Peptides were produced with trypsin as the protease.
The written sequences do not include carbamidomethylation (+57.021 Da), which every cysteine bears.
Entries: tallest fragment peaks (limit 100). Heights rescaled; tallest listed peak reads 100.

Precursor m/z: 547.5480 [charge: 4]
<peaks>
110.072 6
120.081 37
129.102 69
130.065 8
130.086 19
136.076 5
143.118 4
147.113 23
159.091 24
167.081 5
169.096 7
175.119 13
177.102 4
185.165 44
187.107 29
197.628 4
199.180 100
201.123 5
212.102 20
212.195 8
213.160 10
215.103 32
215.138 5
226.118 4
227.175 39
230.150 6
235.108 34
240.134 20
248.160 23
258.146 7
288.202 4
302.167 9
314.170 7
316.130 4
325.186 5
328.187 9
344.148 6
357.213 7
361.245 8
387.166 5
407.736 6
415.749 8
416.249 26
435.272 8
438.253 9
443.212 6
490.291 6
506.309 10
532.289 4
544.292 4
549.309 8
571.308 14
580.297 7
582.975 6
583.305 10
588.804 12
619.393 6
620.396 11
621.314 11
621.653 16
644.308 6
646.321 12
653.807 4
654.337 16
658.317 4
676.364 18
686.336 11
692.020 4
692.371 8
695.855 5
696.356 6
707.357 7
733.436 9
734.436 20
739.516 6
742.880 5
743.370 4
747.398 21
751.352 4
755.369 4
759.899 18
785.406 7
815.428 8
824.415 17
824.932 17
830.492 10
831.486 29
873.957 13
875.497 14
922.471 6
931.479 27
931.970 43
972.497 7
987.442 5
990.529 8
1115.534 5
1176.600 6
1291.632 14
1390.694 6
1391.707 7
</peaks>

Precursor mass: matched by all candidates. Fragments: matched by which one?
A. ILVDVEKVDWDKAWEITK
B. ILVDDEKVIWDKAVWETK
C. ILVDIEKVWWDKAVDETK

Answer: A

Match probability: 99%
Ion assignments: 147.113: y1 | 248.160: y2 | 361.245: y3 | 490.291: y4 | 676.364: y5 | 747.398: y6 | 875.497: y7 | 438.253: y7++ | 990.529: y8 | 1176.600: y9 | 588.804: y9++ | 1291.632: y10 | 646.321: y10++ | 1390.694: y11 | 695.855: y11++ | 759.899: y12++ | 824.415: y13++ | 873.957: y14++ | 582.975: y14+++ | 931.479: y15++ | 621.314: y15+++ | 654.337: y16+++ | 692.020: y17+++ | 227.175: b2 | 129.102: y1-H2O | 130.086: y1-NH3 | 230.150: y2-H2O | 972.497: y8-H2O | 580.297: y9-NH3++ | 815.428: y13-H2O++ | 922.471: y15-H2O++ | 199.180: a2 | 314.170: VDV internal | 328.187: LVD internal | 344.148: DVE internal | 357.213: VEK internal | 387.166: AWE internal | 443.212: VDVE internal | 159.091: immonium W | 583.305: y14+++ 13C | 621.653: y15+++ 13C | 696.356: y11++ 13C | 1391.707: y11 13C
Likely also present: DFPNLAFIR (2+, m/z 546.80): 175.119: y1 | 288.202: y2 | 435.272: y3 | 506.309: y4 | 619.393: y5 | 658.317: b6 | 733.436: y6 | 830.492: y7